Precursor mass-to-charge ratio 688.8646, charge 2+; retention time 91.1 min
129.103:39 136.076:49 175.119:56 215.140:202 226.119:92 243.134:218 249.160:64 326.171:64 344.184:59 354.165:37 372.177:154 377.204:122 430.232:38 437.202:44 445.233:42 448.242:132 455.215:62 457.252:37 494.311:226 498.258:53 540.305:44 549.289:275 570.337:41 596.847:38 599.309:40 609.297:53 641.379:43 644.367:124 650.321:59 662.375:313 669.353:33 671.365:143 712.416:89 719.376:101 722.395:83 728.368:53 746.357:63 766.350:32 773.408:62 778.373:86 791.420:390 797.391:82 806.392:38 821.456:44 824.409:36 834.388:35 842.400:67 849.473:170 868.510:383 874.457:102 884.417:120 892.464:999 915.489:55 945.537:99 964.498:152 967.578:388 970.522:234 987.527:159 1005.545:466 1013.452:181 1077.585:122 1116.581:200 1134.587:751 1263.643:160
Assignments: 377.204 = y3, 448.242 = y4, 549.289 = y5, 662.375 = y6, 791.420 = y7, 892.464 = y8, 1005.545 = y9, 1134.587 = y10, 1263.643 = y11, 243.134 = b2, 372.177 = b3, 129.103 = y1-H2O, 430.232 = y4-H2O, 644.367 = y6-H2O, 773.408 = y7-H2O, 874.457 = y8-H2O, 987.527 = y9-H2O, 1116.581 = y10-H2O, 354.165 = b3-H2O, 215.140 = a2, 344.184 = a3, 445.233 = int TELT
Possible sequences: {"LEELTELTATEK": 0.99}
Mods: none | Chemical formula: C59H101N13O24 | Precursor error: +4.6 ppm | Backbone bonds with an ion: 9 of 11 | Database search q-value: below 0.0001 | Source protein: ATP-dependent RNA helicase, putative (BN1205_109400, B9QP65) | Residues: 415-426 | Species: Toxoplasma gondii | Precursor neutral mass: 1375.715 Da | Order not fixed by the main ion series: T10-K12
Apparently also in the isolation window: ANPQVGVAFPHIK [z=2] - 494.311 = y4, 641.379 = y5, 712.416 = y6, 868.510 = y8, 967.578 = y9

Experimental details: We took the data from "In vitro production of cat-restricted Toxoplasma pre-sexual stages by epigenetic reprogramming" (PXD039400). The study covers Homo sapiens and Toxoplasma gondii RH. The sample: strain: RH AP2XII-1 mAID / AP2XI-2 mAID; material: infected human foreskin fibroblast cells; genotype: AP2XII-1 and AP2XI-2 conditional double knockdown (auxin-inducible degron); treatment: indole-3-acetic acid (AP2 depletion); time: 48 h; medium: DMEM with 10% fetal bovine serum. The protease used was trypsin. The instrument used was Q Exactive HF.